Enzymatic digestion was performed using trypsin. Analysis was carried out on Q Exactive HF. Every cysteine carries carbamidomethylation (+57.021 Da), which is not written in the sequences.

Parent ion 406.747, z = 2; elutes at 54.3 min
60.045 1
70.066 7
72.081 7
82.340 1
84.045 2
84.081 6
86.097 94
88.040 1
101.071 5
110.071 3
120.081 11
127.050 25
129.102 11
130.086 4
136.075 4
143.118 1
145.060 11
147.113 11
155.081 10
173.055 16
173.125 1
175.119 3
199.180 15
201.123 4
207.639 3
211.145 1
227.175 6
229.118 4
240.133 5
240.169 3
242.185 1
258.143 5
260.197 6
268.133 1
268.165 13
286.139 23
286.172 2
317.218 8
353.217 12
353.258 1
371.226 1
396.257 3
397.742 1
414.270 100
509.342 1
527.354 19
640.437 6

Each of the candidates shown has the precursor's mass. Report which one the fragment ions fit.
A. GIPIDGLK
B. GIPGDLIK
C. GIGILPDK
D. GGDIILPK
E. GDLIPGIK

GDLIPGIK, option E. Tally of matched b and y ions: 4 for A, 3 for B, 1 for C, 1 for D and 9 for E.

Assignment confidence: 0.99
Assignments:
ion	m/z
imm(P)	70.066
imm(K-NH3)	84.081
imm(L/I)	86.097
imm(D)	88.040
y1-H2O	129.102
y1-NH3	130.086
a2	145.060
y1	147.113
int PG	155.081
b2	173.055
int LI-CO	199.180
int DL-CO	201.123
y4++	207.639
int IP	211.145
int LI	227.175
int DL	229.118
y2-H2O	242.185
a3	258.143
y2	260.197
int IPG	268.165
b3	286.139
y3	317.218
y4-H2O	396.257
p-H2O++	397.742
y4	414.270
y5	527.354
y6	640.437